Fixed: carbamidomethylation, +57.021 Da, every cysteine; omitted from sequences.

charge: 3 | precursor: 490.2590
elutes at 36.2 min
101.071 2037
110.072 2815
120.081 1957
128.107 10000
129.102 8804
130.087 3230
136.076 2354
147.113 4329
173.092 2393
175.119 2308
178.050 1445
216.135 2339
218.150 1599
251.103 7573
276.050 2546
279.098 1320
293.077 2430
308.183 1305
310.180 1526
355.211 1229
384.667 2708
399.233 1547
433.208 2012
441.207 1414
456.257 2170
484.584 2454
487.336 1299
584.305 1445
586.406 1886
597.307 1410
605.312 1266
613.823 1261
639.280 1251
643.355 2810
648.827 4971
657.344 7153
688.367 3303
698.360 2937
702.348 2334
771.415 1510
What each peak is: 147.113: y1 +K; 218.150: y2 +A; 355.211: y3 +H; 456.257: y4 +T; 698.360: y6 +NQ; 613.823: y10++; 657.344: y11++ +S; 399.233: b3 +(ac)-LSR; 643.355: b5 +PF; 771.415: b6 +Q; 129.102: y1-H2O; 130.087: y1-NH3; 605.312: y10-NH3++; 648.827: y11-NH3++; 128.107: a1; 484.584: parent-NH3+++; 101.071: imm. Q; 110.072: imm. H; 120.081: imm. F
Call: (ac)-LSRPFQNQTHAK
Posterior probability: 0.99
Modified residues: acetylation on the N-terminus; Molecular formula: C64H101N21O19; Calculated mass: 1467.7583 Da; Intensity explained: 58%; Bond coverage: 9 of 11; Residues whose order the peaks leave open: P4-F5, N7-Q8

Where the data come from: The sample is from Homo sapiens. Conditions of this sample: material: cultured breast cancer cells. Digest: trypsin. Fragmentation | HCD.